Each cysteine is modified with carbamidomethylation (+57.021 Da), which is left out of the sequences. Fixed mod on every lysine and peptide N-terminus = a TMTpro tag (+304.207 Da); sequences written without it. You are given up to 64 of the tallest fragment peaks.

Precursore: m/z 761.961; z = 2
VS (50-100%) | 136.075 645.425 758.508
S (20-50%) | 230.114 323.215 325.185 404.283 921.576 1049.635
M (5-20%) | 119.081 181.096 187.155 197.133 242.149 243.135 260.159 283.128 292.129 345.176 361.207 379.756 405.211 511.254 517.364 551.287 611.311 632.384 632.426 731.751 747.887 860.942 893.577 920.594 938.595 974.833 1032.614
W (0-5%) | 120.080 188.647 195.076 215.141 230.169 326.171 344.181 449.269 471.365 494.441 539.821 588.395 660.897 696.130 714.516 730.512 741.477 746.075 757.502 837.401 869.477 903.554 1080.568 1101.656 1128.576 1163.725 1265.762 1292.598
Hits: {"VLQLYQITQI": "99%"}
Elemental formula: C65[13C]7H120N14[15N]2O19 | Cleavages seen: 8 of 9 | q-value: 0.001 | Species: Homo sapiens | Neutral mass: 1521.907 Da | Specificity: one end was not made by the enzyme | Residues whose order the peaks leave open: Q9-I10
Assigned peaks:
mz,ion
758.508,b4
645.425,b3
136.075,imm(Y)
404.283,b1
230.114,internal-TQ
1049.635,b6
921.576,b5
242.149,y2-H2O
517.364,b2
893.577,a5
292.129,internal-YQ
405.211,internal-QLY
243.135,y2-NH3
260.159,y2
361.207,y3
1032.614,b6-NH3
741.477,b4-NH3
344.181,y3-NH3
903.554,b5-H2O
730.512,a4

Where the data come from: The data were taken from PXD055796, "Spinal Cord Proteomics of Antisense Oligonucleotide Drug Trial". The sample is from Homo sapiens. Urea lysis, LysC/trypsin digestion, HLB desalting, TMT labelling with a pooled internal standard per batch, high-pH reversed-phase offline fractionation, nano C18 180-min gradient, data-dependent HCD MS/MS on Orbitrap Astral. Conditions of this sample: run type: fraction series; material: spinal cord tissue; extract: high-pH reversed-phase peptide fraction; fraction: 24. Protein cleavage by trypsin. The peptide ions were fragmented by HCD; the mass spectrometer was Orbitrap Astral.